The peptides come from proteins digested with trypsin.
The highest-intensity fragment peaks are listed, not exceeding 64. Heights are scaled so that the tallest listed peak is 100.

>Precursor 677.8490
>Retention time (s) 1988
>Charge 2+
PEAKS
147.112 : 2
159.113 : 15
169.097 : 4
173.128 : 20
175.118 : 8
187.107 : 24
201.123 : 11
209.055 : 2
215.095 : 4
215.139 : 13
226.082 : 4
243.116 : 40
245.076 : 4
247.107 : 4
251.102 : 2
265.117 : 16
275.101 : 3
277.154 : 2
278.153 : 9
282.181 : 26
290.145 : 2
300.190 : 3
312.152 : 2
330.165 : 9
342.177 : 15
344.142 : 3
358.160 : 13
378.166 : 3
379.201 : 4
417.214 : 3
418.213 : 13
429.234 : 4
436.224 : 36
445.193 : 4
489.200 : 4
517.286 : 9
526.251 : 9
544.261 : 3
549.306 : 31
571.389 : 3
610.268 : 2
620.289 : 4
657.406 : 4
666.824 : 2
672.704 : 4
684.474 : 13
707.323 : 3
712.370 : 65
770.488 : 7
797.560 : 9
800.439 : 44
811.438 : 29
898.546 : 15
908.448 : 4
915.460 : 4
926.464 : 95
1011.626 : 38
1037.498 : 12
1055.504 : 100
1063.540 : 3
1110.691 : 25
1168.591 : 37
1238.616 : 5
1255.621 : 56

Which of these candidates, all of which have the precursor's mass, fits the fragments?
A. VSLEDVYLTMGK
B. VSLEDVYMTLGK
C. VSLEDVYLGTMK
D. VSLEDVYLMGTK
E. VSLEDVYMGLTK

C = VSLEDVYLGTMK. Matched b and y fragment ions: 13 for A, 12 for B, 15 for C, 13 for D and 12 for E.

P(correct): 99%
Explained peaks:
147.112 y(1)
278.153 y(2)
379.201 y(3)
436.224 y(4)
549.306 y(5)
712.370 y(6)
811.438 y(7)
926.464 y(8)
1055.504 y(9)
1168.591 y(10)
1255.621 y(11)
187.107 b(2)
300.190 b(3)
429.234 b(4)
544.261 b(5)
418.213 y(4)-18
908.448 y(8)-18
1037.498 y(9)-18
169.097 b(2)-18
282.181 b(3)-18
526.251 b(5)-18
159.113 a(2)
173.128 int(SL-28)
201.123 int(SL)
245.076 int(ED)
277.154 int(YL)
330.165 int(SLE)
344.142 int(EDV)
358.160 int(LED)
378.166 int(DVY)
445.193 int(SLED)
Another precursor seems to contribute: NQVLQLQQILR [z=2] - y(1) 175.118, b(3) 342.177, y(5) 657.406, y(6) 770.488, y(7) 898.546, y(8) 1011.626